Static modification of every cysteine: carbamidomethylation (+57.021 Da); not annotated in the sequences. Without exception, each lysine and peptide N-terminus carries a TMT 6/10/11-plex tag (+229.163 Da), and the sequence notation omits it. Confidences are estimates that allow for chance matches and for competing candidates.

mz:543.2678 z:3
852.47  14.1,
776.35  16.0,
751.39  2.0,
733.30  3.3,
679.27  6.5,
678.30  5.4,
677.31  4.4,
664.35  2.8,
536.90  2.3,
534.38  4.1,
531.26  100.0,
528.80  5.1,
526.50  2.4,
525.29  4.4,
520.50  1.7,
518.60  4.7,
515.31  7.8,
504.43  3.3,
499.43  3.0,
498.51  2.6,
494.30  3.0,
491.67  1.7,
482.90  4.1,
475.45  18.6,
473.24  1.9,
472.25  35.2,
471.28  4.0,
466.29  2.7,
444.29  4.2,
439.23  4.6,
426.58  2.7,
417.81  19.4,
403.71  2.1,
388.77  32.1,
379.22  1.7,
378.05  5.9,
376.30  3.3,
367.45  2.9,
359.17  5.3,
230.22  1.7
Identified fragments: y5+ at 679.27; y6+ at 776.35; y6++ at 388.77; y7++ at 439.23; y8++ at 482.90; b4+ at 664.35; b5+ at 751.39; b6+ at 852.47; b7++ at 475.45; b6-H2O++ at 417.81
Peptide matches:
1) VTSFSTPPT(ph)PER [90%]
Elemental formula: C66[13C]4H112N16[15N]O25P
Calculated mass: 1626.7857 Da
Share of listed intensity explained: 34%
Bond coverage: 4 of 11
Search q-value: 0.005
Source protein: Uncharacterized protein KIAA0930 (KIAA0930, Q6ICG6)
Position in protein: 285-296
Species: Homo sapiens
Residues the ladder does not order: V1-F4, P8-R12

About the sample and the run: The sample originates from Homo sapiens. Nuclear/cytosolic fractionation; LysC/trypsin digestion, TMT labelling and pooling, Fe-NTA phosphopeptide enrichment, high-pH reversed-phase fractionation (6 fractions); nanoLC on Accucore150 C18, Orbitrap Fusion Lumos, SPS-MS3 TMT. Conditions of this sample: strain: HEK293T; material: cells; extract: phosphopeptide enrichment (Fe-NTA); fraction: 5. The digestion used trypsin. Recorded with CID fragmentation (instrument: Orbitrap Fusion Lumos). Fragments were measured at unit resolution, so match them within 0.5 m/z.